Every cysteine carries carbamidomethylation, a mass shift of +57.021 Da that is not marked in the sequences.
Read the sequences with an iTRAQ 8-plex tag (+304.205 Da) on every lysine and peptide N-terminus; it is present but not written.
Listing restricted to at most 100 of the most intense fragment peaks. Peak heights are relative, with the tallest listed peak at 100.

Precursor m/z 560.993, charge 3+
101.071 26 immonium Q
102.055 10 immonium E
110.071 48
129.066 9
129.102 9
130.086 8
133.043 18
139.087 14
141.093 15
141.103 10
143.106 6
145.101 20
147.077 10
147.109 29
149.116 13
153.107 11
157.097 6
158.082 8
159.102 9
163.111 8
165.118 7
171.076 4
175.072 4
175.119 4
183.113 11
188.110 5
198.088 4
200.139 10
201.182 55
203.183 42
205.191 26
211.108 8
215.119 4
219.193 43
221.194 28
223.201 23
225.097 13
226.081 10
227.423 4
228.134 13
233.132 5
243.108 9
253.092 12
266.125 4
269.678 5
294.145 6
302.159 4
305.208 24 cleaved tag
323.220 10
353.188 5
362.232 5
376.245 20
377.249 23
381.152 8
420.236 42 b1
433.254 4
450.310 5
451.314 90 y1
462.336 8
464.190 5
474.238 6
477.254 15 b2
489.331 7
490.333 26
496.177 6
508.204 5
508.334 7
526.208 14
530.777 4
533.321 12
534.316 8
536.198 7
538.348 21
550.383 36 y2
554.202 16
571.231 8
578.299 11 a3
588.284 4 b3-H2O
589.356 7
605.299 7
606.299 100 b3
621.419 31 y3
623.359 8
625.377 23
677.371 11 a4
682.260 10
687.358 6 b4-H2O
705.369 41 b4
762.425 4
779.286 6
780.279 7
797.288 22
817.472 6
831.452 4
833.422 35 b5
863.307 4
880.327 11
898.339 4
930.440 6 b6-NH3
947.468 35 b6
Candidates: {"N[Deamidated]GEVQNLAVK": "secure"}
Modified residues: deamidation on N1 | Calculated monoisotopic mass: 1679.9668 Da | Matched intensity: 35% | Cleavages seen: 9 of 9 | Precursor neutral mass: 1679.957 Da | Residues whose order the peaks leave open: none

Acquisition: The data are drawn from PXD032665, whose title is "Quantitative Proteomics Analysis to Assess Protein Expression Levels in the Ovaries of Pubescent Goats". The sample originates from Capra hircus. Sample details: strain: Anhui white goat; material: ovary; itraq mix: prepubertal and pubertal ovaries. Digestion of the proteins employed trypsin. Acquisition was done on Q Exactive HF.